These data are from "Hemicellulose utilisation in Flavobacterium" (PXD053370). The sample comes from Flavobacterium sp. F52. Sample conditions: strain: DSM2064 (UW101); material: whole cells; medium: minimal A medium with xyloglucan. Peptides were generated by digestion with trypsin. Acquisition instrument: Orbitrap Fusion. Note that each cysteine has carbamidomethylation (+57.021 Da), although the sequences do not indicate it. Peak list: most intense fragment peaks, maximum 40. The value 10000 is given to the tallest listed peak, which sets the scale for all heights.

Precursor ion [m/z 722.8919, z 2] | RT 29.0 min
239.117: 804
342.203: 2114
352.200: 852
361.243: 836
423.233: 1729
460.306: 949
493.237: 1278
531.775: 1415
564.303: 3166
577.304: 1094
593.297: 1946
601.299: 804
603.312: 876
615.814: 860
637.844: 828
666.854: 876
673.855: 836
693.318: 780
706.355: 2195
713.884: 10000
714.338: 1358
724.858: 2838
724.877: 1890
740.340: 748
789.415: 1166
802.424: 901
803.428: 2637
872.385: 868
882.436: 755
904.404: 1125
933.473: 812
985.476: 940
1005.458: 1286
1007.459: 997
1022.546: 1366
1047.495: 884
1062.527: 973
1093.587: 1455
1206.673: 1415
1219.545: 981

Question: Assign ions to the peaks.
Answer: 361.24 = y3 +TLK | 460.31 = y4 +V | 1022.55 = y9 | 1093.59 = y10 +A | 1206.67 = y11 +I | 239.12 = b2 +HT | 352.20 = b3 +I | 423.23 = b4 +A | 872.39 = b8 | 985.48 = b9 +L | 493.24 = b9++ | 593.30 = b11++ +VT | 740.34 = b7-H2O | 713.88 = p-H2O++

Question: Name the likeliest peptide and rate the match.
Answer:
1) HTIAGDYNLVTLK | near certain, 99%
Probably co-isolated: IIDVTGDEPVEMK, charge 2, m/z 723.36; its peaks: 342.20 = b3 | 603.31 = y5 | 904.40 = y8 | 1005.46 = y9 | 1219.55 = y11